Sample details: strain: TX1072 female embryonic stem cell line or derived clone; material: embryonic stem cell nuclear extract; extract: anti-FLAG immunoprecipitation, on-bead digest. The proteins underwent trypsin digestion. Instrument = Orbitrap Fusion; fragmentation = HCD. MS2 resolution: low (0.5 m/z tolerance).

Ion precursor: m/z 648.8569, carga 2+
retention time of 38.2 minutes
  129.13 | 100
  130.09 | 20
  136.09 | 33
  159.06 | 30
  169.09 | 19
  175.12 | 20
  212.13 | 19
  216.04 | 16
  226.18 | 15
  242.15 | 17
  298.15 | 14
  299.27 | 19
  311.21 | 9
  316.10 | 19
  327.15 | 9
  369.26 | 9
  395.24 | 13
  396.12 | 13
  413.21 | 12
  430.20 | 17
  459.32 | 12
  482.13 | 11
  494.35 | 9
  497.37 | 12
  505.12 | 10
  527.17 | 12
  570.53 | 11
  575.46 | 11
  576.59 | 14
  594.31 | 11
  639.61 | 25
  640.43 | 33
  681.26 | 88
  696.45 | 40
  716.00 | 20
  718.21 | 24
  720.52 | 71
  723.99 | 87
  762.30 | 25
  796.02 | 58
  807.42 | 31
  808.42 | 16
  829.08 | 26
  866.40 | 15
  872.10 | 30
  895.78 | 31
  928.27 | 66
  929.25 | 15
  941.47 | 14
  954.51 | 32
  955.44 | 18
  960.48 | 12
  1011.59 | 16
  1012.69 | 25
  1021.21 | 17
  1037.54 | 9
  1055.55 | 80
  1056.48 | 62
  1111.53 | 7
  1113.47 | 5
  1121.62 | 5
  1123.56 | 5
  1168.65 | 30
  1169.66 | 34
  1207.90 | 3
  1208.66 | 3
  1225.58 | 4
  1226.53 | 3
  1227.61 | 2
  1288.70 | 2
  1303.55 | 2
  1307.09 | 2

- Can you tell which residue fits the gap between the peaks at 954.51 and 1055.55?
  The distance between the peaks is 101.04, which fits the residue mass of threonine (T), 101.05.

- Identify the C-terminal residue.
  Arginine (R)

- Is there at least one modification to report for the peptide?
  Modifications to report: none.

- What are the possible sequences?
  KLTFSNFGNLR
Match probability: 99%

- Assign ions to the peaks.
  1055.55 is y9, 720.52 is y6, 1056.48 is y9 M+1, 954.51 is y8, 807.42 is y7, 1168.65 is y10, 175.12 is y1, 955.44 is y8 M+1, 242.15 is b2, 808.42 is y7 M+1, 459.32 is y4, 1037.54 is y9-H2O

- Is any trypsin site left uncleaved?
  The number of missed sites is 1: after K1.

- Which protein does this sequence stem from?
  Liprin-beta-1 (Ppfibp1, Q8C8U0), residues 863 to 873.